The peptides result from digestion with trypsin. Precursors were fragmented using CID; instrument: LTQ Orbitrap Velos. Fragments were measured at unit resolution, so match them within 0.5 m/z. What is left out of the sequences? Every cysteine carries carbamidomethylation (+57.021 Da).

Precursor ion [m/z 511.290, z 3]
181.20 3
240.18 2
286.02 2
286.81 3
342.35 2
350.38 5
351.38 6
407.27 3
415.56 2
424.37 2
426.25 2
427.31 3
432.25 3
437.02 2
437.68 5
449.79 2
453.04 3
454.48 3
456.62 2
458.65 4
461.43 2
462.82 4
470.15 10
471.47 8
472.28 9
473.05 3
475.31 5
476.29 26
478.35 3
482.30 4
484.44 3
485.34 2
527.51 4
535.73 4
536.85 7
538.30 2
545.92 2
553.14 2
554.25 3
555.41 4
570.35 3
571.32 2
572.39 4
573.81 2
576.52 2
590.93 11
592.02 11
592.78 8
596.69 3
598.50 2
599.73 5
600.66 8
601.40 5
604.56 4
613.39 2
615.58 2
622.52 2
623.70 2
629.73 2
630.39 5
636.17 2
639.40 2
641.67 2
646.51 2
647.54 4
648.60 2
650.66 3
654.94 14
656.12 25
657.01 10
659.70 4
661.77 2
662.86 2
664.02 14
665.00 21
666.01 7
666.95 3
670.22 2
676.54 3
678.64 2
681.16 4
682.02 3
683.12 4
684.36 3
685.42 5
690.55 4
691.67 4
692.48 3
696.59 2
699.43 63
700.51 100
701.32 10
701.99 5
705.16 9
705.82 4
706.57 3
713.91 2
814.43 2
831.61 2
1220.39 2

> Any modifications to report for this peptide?
Yes; a SILAC label on K1, a heavy SILAC label on R11 and a heavy SILAC label on R12.

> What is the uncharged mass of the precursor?
1530.848 Da, found by subtracting 1.00728 from the m/z and multiplying the difference by 3.

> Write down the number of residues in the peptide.
A total of 12 residues.

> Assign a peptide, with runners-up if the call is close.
{"K[+4.0251]AQQELEEQTR[+6.0201]R[+6.0201]": "99%"}

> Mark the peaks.
y1 at 181.20 | y9^2 at 600.66 | y10^2 at 665.00 | y11^2 at 700.51 | y9-H2O^2 at 592.02 | y10-H2O^2 at 656.12

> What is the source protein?
Moesin (MSN, P26038), residues 360 to 371.